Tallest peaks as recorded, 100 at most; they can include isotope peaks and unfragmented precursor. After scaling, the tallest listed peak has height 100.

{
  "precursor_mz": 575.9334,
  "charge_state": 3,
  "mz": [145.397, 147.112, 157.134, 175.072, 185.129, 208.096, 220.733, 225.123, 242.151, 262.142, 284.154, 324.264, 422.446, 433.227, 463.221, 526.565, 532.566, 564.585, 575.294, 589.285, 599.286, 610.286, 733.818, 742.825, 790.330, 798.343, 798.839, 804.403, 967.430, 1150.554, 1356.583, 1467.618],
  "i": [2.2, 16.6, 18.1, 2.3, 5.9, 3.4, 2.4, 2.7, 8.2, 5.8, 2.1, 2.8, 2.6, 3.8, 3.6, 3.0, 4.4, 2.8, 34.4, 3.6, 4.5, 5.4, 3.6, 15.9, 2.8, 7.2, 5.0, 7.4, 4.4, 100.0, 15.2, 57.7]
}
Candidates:
1) LQQC(+57.02)SEDRVFSNDK - confident
Modifications: carbamidomethylation on C4
Chemical formula: C70H112N22O27S
Monoisotopic mass: 1724.7788 Da
Precursor error: -0.2 ppm
Protein: Chitin-binding domain protein cbd-1 (cbd-1, O45599)
Fragment matches: y1 147.112 | b2-NH3 225.123 | b2 242.151 | y2 262.142 | y7 2+ 433.227 | y4 463.221 | y5 610.286 | y12-H2O 2+ 733.818 | y12 2+ 742.825 | b13 2+ 790.330 | y13-NH3 2+ 798.343 | y13-NH3 2+ isotope 798.839 | y11 1356.583 | y12-NH3 1467.618

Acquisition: This sample is of Caenorhabditis elegans origin. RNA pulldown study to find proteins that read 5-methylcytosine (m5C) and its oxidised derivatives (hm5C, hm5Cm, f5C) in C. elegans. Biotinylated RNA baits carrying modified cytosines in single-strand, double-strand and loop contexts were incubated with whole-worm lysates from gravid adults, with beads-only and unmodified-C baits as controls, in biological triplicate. Recorded for this sample: material: whole worm lysate, RNA bait pulldown; time: gravid adult; medium: NGM plates with E. coli HB101. Peptides were produced with trypsin as the protease. The instrument was Q Exactive. The peak lists were processed by MaxQuant, which moves fragments of known charge to their 1+ m/z.